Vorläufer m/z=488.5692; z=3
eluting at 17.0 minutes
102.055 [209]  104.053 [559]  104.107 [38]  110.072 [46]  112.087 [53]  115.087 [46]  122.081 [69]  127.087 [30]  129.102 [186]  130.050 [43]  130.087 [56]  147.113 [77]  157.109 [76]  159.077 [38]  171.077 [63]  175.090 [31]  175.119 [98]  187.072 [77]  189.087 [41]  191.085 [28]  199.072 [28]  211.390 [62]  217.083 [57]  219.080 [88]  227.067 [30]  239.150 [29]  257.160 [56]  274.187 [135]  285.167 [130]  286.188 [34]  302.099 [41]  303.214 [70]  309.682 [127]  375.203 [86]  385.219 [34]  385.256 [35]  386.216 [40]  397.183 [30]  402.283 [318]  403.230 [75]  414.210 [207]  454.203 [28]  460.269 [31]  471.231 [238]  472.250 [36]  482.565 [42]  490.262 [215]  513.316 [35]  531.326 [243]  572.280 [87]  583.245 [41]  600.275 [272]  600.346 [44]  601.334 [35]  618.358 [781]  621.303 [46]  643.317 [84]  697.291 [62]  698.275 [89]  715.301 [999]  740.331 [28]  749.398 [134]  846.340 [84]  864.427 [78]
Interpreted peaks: {"102.06": "imm E", "104.05": "imm M", "112.09": "imm R-NH3", "129.10": "y1-H2O", "130.09": "y1-NH3", "147.11": "y1", "159.08": "internal EG-CO", "187.07": "internal EG", "189.09": "internal SE-CO", "191.09": "internal MS-CO", "199.07": "internal SE-H2O", "217.08": "internal SE", "219.08": "internal MS", "257.16": "y4-H2O++", "285.17": "b2", "286.19": "y2-NH3", "302.10": "internal GED", "303.21": "y2", "309.68": "y5++", "375.20": "y6++", "385.22": "internal EVR", "385.26": "y3-NH3", "386.22": "a3", "397.18": "b3-NH3", "402.28": "y3", "414.21": "b3", "454.20": "b4-NH3", "471.23": "b4", "472.25": "internal SEVR", "482.57": "precursor-H2O+++", "513.32": "y4-H2O", "531.33": "y4", "572.28": "a5", "583.25": "b5-NH3", "600.28": "b5", "600.35": "y5-H2O", "601.33": "y5-NH3", "618.36": "y5", "697.29": "b6-H2O", "698.28": "b6-NH3", "715.30": "b6", "749.40": "y6", "846.34": "b7", "864.43": "y7"}
Peptide matches:
1. RQEGEDMSEVRK [99%]
Modified residues: none
Theoretical neutral mass: 1462.6834 Da
Precursor error: +1.6 ppm
Share of listed intensity explained: 83%
Bonds covered: 10 of 11
Neutral mass: 1462.686 Da

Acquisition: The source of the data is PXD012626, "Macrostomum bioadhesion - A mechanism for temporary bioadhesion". The material is from Macrostomum lignano. Sample details: strain: DV1. The digestion used trypsin. Mass spectrometer: Q Exactive. Fragmentation method: HCD.